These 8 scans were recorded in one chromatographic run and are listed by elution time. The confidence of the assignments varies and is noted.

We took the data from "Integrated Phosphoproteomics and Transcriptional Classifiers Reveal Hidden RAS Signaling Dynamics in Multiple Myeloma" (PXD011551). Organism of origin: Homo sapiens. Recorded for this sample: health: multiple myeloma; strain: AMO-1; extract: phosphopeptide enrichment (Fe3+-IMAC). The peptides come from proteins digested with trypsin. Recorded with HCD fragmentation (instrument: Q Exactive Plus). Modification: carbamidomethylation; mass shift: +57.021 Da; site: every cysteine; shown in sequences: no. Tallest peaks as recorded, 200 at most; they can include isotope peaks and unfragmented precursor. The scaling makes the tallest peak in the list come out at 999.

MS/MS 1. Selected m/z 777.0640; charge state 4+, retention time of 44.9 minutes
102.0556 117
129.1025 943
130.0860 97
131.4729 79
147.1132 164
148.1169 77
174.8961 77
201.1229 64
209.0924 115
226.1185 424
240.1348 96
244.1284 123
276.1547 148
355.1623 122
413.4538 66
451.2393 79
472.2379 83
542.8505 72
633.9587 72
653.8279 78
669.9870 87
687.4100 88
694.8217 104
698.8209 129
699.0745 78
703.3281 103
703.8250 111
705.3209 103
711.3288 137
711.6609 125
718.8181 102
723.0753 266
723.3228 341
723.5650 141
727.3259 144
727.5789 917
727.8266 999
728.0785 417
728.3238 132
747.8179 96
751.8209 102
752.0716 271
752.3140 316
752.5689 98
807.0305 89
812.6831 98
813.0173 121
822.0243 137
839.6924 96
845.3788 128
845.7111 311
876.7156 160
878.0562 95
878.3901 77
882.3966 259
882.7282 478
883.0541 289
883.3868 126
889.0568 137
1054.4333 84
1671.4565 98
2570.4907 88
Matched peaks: none made
Suggested sequence: no reliable match
Precursor neutral mass: 3104.227 Da

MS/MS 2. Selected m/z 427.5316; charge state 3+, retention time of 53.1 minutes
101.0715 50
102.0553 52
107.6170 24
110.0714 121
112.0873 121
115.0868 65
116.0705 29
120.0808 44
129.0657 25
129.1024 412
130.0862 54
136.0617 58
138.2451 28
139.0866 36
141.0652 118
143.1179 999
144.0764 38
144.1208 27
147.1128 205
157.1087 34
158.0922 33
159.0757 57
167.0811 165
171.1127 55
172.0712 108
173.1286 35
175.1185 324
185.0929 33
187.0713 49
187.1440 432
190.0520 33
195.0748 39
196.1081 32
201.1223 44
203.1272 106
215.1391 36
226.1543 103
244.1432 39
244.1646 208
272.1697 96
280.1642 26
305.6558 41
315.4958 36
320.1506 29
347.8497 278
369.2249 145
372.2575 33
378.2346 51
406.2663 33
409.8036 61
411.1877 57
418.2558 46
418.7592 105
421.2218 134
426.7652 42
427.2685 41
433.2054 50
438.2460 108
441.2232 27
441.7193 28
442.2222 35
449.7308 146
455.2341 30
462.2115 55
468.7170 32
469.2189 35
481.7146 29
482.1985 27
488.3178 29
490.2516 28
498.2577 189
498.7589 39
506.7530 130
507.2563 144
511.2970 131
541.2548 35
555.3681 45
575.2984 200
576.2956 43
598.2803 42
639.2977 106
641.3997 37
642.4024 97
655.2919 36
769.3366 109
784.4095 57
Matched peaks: none made
Suggested sequence: no confident match
Precursor neutral mass: 1279.573 Da

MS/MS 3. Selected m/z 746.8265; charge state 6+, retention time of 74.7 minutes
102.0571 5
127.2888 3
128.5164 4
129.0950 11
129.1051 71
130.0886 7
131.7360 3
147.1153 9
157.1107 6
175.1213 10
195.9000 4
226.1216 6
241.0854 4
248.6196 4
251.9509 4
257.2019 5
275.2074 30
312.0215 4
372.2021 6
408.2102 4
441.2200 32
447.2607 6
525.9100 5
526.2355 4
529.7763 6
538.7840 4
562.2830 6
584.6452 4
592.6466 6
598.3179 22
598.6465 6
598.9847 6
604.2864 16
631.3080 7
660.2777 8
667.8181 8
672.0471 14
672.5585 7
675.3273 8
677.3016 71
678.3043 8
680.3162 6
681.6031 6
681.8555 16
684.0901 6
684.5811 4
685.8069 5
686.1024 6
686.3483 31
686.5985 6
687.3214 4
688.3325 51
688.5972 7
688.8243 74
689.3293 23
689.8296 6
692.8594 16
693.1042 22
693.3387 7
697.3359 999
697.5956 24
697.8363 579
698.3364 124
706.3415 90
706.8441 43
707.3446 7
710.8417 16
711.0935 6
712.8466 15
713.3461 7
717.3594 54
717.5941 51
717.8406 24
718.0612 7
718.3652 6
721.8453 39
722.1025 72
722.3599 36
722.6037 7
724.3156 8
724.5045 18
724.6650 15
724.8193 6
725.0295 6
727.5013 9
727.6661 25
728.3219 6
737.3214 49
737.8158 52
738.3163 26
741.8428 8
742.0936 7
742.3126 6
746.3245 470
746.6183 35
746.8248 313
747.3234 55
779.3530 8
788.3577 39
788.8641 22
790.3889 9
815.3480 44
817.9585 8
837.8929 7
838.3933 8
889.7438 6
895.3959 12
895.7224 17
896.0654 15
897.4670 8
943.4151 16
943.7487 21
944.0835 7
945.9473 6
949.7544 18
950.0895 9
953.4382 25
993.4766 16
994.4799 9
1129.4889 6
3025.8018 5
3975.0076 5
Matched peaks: none made
Suggested sequence: unknown
Precursor neutral mass: 4474.915 Da

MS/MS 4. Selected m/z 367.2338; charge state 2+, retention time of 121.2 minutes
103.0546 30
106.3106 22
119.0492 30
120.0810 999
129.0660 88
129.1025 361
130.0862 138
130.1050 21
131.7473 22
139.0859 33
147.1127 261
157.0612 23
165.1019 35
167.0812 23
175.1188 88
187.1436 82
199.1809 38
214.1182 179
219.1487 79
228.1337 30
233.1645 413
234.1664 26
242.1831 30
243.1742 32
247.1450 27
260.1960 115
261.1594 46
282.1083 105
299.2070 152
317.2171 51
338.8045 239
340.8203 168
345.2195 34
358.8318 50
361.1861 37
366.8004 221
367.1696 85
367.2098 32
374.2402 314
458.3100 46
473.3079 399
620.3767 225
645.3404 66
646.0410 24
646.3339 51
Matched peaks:
y1: 147.1127
y2: 260.1960
y3: 317.2171
y4: 374.2402
y5: 473.3079
y6: 620.3767
b2: 261.1594
y1-H2O: 129.1025
y1-NH3: 130.0862
y3-H2O: 299.2070
a2: 233.1645
int(VGG): 214.1182
int(FV-CO): 219.1487
int(GGI): 228.1337
int(FV): 247.1450
int(FVGG): 361.1861
imm F: 120.0810
y1-H2O isotope: 130.1050
a2 isotope: 234.1664
Suggested sequence: IFVGGIK
Certainty: probable, 90%
Formula: C36H60N8O8; Precursor neutral mass: 732.453 Da; Residues the ladder does not order: none

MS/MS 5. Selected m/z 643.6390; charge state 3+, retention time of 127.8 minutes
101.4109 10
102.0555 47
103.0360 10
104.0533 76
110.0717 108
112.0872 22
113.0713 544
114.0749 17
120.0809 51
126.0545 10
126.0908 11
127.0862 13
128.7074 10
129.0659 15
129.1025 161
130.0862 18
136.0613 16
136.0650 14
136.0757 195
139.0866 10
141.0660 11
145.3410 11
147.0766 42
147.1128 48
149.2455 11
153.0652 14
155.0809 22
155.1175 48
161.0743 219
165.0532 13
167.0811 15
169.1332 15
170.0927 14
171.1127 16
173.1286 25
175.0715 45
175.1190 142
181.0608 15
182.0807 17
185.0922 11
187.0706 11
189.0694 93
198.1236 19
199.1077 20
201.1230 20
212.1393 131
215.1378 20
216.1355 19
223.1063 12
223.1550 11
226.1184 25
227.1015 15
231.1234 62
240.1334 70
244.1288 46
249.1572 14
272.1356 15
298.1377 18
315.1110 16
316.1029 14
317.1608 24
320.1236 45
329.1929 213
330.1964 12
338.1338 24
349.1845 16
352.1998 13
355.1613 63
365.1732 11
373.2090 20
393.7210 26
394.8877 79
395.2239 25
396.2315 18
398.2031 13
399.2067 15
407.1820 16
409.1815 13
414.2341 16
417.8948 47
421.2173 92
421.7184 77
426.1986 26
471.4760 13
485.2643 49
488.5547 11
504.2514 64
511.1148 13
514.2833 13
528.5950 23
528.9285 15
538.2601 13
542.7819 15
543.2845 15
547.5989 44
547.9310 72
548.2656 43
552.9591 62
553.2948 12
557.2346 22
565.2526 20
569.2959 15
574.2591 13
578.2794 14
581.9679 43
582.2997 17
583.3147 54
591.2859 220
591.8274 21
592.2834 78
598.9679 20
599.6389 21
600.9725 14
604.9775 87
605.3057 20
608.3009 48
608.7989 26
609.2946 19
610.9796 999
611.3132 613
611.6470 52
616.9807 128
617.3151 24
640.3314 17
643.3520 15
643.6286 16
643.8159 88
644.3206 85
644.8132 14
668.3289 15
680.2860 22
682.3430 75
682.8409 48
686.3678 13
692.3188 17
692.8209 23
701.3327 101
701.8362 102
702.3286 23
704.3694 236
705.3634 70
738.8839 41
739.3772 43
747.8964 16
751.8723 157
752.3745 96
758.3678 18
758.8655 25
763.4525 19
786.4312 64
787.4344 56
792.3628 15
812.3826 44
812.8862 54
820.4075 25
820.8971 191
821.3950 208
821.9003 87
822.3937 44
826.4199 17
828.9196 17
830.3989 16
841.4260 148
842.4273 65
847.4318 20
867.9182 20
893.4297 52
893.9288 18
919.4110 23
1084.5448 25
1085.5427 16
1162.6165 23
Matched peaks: none made
Suggested sequence: no confident match
Precursor neutral mass: 1927.895 Da

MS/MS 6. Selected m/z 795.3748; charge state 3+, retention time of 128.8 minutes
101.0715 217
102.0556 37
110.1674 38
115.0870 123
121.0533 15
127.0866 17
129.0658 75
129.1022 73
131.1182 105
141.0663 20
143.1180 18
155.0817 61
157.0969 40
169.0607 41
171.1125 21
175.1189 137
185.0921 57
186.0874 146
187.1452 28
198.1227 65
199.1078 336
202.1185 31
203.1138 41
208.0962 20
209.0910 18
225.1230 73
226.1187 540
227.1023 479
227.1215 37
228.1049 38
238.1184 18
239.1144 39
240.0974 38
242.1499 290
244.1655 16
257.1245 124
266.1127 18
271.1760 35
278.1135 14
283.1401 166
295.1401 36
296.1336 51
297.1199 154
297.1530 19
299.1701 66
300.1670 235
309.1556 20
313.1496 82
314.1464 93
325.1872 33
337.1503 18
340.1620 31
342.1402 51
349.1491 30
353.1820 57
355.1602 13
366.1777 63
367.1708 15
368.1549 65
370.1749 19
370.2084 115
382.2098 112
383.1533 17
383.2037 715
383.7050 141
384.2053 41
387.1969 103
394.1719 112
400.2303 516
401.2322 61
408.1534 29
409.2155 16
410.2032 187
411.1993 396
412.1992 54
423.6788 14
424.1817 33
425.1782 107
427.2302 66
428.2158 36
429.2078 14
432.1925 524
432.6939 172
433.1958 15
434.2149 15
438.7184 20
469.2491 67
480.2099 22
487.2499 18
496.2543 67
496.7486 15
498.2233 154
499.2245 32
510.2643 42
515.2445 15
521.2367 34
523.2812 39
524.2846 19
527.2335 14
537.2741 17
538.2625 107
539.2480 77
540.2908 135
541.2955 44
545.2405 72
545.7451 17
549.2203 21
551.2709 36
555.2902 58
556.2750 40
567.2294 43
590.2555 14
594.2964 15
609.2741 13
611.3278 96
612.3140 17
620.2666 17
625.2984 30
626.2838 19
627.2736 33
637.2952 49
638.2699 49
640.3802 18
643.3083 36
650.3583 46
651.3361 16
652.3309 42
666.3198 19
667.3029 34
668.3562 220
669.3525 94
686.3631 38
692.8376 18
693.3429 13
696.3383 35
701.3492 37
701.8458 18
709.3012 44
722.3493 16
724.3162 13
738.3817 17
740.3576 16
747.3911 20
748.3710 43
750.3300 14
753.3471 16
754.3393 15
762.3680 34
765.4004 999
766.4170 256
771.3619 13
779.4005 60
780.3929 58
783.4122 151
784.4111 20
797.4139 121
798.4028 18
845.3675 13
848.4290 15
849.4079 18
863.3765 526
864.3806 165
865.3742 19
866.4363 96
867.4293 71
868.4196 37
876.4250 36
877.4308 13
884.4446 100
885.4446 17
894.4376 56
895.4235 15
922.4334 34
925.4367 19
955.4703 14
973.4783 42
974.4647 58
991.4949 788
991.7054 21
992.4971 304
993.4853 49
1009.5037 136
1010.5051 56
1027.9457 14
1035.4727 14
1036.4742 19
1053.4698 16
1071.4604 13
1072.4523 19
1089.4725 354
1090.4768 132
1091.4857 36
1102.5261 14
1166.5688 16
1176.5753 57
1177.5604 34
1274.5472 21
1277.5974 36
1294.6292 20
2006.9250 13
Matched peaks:
y1: 175.1189
y4: 538.2625
y11 2+: 709.3012
b2: 226.1187
b3: 283.1401
b15 2+: 779.4005
y4-NH3: 521.2367
b2-NH3: 209.0910
b3-NH3: 266.1127
b8-NH3: 780.3929
a1: 101.0715
a2: 198.1227
imm E: 102.0556
b2 isotope: 227.1215
Suggested sequence: QPGRSLASVARMSTDECSEFR
Certainty: possible, 40%
Precursor neutral mass: 2383.103 Da

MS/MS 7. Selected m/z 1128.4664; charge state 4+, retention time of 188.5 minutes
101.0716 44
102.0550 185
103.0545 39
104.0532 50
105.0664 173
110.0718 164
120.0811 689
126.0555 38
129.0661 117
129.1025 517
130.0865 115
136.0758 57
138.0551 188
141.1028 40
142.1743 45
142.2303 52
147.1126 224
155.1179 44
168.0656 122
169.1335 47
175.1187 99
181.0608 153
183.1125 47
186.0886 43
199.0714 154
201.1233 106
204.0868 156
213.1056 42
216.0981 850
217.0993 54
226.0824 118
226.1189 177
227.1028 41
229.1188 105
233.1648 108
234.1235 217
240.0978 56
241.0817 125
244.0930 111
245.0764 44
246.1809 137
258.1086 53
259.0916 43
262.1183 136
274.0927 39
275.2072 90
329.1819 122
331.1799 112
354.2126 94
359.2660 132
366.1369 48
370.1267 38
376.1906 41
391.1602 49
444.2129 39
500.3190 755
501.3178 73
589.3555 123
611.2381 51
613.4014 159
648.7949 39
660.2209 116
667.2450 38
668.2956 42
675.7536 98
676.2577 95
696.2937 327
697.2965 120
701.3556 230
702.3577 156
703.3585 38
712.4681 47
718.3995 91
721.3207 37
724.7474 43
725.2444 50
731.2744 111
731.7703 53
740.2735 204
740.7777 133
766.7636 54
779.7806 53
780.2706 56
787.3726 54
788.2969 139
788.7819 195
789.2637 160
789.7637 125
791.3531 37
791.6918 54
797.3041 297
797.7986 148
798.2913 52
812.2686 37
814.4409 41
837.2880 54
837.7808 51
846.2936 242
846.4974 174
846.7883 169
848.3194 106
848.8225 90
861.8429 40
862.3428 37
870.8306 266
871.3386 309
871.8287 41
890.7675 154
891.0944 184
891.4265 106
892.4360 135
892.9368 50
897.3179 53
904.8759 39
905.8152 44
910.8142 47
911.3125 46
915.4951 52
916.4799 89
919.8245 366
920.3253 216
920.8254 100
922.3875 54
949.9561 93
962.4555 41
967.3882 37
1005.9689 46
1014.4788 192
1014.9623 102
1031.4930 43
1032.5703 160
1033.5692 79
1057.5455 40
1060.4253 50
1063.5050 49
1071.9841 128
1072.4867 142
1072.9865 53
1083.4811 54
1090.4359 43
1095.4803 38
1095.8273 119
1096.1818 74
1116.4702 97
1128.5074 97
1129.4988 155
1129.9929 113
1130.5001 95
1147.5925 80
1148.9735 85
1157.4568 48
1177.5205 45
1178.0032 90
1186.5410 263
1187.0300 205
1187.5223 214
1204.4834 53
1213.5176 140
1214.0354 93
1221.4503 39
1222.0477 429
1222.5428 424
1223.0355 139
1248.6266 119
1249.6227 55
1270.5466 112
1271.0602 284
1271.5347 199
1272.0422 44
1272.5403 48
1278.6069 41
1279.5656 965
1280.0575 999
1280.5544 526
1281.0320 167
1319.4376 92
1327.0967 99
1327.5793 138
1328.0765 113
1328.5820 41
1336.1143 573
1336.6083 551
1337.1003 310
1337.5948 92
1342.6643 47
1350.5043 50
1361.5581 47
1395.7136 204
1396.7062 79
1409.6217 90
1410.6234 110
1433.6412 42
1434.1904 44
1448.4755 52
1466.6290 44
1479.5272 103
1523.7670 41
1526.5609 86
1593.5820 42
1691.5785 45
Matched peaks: none made
Suggested sequence: no reliable match
Precursor neutral mass: 4509.836 Da

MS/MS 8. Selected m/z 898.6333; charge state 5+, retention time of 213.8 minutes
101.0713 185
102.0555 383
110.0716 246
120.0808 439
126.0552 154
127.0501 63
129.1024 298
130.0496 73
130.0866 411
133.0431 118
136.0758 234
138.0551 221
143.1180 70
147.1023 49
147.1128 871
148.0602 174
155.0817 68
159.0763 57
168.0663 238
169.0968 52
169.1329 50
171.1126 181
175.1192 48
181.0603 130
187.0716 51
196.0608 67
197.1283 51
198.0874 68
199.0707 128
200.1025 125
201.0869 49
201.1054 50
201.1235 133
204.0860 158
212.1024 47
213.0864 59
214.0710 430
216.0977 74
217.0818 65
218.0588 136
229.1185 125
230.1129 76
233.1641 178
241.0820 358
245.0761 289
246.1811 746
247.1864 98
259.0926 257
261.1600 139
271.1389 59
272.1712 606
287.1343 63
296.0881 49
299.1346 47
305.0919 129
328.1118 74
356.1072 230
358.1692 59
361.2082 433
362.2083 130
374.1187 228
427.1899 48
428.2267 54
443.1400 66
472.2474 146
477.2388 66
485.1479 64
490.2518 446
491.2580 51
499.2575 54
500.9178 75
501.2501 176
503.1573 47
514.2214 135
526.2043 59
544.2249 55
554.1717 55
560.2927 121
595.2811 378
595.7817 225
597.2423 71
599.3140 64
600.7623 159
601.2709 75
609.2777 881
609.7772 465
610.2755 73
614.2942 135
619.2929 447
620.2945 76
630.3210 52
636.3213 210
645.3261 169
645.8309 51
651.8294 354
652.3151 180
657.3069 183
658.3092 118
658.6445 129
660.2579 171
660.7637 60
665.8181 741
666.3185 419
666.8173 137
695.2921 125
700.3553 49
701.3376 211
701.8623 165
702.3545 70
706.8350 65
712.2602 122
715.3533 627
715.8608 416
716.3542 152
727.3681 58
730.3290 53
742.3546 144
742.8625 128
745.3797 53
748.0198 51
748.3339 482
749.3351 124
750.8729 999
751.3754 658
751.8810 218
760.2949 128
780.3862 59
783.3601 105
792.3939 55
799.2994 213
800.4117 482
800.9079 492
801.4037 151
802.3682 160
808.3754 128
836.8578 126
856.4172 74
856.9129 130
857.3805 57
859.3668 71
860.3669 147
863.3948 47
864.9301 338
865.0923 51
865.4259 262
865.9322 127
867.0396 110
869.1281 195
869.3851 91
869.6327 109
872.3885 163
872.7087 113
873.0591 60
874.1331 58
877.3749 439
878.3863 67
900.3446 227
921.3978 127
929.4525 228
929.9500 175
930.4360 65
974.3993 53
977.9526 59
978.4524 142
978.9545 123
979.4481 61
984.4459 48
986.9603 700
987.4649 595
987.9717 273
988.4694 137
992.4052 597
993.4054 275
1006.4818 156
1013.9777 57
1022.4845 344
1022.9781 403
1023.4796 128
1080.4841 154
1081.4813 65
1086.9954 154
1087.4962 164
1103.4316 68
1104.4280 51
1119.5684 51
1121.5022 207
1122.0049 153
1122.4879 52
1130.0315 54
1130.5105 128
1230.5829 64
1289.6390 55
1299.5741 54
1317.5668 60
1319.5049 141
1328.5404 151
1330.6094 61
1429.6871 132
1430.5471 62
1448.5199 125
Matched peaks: none made
Suggested sequence: unknown
Precursor neutral mass: 4488.130 Da